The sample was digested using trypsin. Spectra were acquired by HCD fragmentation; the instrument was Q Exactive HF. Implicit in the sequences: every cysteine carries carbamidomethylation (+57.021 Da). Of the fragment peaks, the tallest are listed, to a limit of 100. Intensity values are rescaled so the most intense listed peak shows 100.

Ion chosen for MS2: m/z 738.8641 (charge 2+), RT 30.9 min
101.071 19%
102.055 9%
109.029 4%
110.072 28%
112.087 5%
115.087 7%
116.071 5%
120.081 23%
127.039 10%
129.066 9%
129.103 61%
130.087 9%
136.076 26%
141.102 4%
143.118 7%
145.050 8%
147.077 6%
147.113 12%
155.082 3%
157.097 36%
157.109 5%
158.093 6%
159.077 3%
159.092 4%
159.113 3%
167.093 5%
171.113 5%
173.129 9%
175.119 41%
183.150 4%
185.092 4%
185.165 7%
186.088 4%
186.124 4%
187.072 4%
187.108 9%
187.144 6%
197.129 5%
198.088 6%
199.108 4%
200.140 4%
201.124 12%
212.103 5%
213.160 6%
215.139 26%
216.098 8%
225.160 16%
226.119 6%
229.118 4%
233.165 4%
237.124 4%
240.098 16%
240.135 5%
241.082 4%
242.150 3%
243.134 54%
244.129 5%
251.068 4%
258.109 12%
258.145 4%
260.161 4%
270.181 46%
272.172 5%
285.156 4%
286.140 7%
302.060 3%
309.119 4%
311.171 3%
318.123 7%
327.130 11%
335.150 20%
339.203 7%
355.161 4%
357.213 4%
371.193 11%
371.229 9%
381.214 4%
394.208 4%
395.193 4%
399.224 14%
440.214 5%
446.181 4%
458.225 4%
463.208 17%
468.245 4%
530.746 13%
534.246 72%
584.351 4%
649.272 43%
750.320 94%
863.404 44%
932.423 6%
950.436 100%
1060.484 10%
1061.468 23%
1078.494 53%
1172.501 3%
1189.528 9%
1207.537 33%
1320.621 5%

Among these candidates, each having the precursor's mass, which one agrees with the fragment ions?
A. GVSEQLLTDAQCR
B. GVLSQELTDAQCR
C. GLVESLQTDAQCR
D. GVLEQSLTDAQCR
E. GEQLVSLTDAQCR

D, GVLEQSLTDAQCR. b and y ion matches: 10 for A, 12 for B, 11 for C, 14 for D and 9 for E.

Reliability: 0.99
Ion assignments: 101.07 (immonium Q); 102.06 (immonium E); 112.09 (immonium R-NH3); 129.10 (a2); 157.10 (b2); 157.11 (y1-H2O); 158.09 (y1-NH3); 159.08 (int. DA-CO); 173.13 (int. SL-CO); 175.12 (y1); 185.17 (int. VL-CO); 187.07 (int. DA); 187.14 (int. LT-CO); 197.13 (int. LT-H2O); 198.09 (int. QS-H2O); 201.12 (int. SL); 213.16 (int. VL); 215.14 (int. LT); 216.10 (int. QS); 240.10 (int. EQ-H2O); 243.13 (int. LE); 258.11 (int. EQ); 270.18 (b3); 318.12 (y2-NH3); 335.15 (y2); 371.19 (int. LEQ); 371.23 (a4); 381.21 (b4-H2O); 399.22 (b4); 446.18 (y3-NH3); 458.23 (int. LEQS); 463.21 (y3); 530.75 (y9-H2O++); 534.25 (y4); 649.27 (y5); 750.32 (y6); 863.40 (y7); 932.42 (y8-H2O); 950.44 (y8); 1060.48 (y9-H2O); 1061.47 (y9-NH3); 1078.49 (y9); 1189.53 (y10-H2O); 1207.54 (y10); 1320.62 (y11)